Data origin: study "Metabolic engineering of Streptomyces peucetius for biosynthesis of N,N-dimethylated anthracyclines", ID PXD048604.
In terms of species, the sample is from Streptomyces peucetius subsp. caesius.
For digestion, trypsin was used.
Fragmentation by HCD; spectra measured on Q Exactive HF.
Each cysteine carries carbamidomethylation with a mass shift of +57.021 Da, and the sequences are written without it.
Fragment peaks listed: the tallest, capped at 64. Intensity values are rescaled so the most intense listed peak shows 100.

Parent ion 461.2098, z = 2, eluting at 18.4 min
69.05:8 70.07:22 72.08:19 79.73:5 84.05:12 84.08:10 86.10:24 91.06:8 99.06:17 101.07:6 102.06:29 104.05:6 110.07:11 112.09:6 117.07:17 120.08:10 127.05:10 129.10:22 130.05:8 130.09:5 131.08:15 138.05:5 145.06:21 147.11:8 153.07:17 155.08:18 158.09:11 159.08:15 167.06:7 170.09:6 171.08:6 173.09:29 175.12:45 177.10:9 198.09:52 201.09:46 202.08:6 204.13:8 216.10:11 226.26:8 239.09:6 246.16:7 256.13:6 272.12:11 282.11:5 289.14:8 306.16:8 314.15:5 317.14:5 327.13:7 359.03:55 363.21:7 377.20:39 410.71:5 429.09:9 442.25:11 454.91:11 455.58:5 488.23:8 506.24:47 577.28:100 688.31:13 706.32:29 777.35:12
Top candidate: GSAEAEAMR (very strong, 99%)
Mods: none; Calculated monoisotopic mass: 920.4022 Da; Precursor mass error: +3.1 ppm; Share of listed intensity explained: 60%; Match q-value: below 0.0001; Measured neutral mass: 920.405 Da; Residues the ladder does not order: G1-S2
Peaks accounted for: Imm-E-H2O at 84.05; Imm-E at 102.06; Imm-M at 104.05; Imm-R-NH3 at 112.09; a2 at 117.07; b2-H2O at 127.05; int. SA-CO at 131.08; b2 at 145.06; y1-NH3 at 158.09; int. SA at 159.08; int. AE-CO at 173.09; y1 at 175.12; b3-H2O at 198.09; int. AE at 201.09; b3 at 216.10; int. AEA at 272.12; y2-NH3 at 289.14; y2 at 306.16; b4-H2O at 327.13; y3 at 377.20; y4-H2O at 488.23; y4 at 506.24; y5 at 577.28; y6-H2O at 688.31; y6 at 706.32; y7 at 777.35